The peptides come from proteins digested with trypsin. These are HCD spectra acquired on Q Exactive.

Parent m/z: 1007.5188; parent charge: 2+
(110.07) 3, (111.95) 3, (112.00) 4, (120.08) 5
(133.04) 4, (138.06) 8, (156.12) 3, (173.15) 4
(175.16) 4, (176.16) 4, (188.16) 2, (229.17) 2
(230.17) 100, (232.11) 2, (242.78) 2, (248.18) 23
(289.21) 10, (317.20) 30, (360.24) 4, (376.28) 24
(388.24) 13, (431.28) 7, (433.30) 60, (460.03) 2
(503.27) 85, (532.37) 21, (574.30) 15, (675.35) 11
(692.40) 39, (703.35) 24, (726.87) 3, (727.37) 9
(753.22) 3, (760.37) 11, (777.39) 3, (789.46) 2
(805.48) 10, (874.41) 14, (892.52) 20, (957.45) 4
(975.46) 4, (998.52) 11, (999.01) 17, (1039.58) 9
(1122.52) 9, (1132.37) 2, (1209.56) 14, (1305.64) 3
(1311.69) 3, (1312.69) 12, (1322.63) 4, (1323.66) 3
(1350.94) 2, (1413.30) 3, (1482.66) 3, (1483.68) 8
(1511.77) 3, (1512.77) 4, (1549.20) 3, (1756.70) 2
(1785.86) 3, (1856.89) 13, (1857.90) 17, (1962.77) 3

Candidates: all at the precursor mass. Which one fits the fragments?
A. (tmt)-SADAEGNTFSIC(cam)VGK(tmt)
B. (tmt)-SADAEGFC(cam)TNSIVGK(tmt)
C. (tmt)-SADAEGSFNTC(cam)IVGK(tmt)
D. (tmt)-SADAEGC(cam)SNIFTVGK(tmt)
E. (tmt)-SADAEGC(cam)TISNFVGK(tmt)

(tmt)-SADAEGNTFSIC(cam)VGK(tmt) (A). Counting the matched b and y ions gives 21 for A, 12 for B, 14 for C, 12 for D and 12 for E.

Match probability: 99%
Marked peaks: y1 = 376.28, y2 = 433.30, y3 = 532.37, y4 = 692.40, y5 = 805.48, y6 = 892.52, y7 = 1039.58, y10 = 1311.69, y12 = 1511.77, b1 = 317.20, b2 = 388.24, b3 = 503.27, b4 = 574.30, b5 = 703.35, b6 = 760.37, b7 = 874.41, b8 = 975.46, b9 = 1122.52, b10 = 1209.56, b11 = 1322.63, b12 = 1482.66, b8-H2O = 957.45, a1 = 289.21, a2 = 360.24, a5 = 675.35, p-H2O(2+) = 998.52, p-NH3(2+) = 999.01, immonium F = 120.08, immonium C(cam) = 133.04, tag ion = 230.17, y12 13C = 1512.77